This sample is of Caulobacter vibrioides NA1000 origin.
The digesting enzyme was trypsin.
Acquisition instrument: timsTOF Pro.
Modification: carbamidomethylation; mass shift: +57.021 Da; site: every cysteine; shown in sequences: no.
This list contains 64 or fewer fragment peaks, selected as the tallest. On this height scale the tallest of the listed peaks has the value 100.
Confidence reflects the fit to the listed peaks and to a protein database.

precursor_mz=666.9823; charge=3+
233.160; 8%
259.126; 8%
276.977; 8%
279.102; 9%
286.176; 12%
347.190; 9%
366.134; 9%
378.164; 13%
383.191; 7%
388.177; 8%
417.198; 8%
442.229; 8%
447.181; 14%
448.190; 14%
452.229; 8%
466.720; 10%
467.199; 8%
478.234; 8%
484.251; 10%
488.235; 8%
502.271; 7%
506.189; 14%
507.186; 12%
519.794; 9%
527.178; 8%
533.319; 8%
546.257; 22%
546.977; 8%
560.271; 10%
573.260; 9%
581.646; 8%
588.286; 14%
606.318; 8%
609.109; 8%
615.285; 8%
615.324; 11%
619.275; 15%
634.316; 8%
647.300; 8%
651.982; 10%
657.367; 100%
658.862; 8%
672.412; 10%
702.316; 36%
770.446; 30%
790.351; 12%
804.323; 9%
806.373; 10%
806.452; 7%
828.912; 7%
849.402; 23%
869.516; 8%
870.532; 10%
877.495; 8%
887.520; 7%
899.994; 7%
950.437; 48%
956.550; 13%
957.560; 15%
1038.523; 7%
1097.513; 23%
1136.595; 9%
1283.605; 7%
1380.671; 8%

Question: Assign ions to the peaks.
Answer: 259.126 -> y2-NH3, 347.190 -> y3, 466.720 -> y8-H2O(2+), 484.251 -> y4, 506.189 -> int. FEND, 615.285 -> y5, 619.275 -> b5, 702.316 -> y6, 849.402 -> y7, 950.437 -> y8, 1097.513 -> y9, 1283.605 -> y11, 1380.671 -> y12

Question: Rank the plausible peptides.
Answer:
  IFENDPSVFTFSMHAEK | 0.99

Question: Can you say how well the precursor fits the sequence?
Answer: The expected m/z is 666.9804, making the error +2.9 ppm.

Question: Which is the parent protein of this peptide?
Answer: Deacetylase (CCNA_03763, A0A0H3CD28), residues 170 to 186.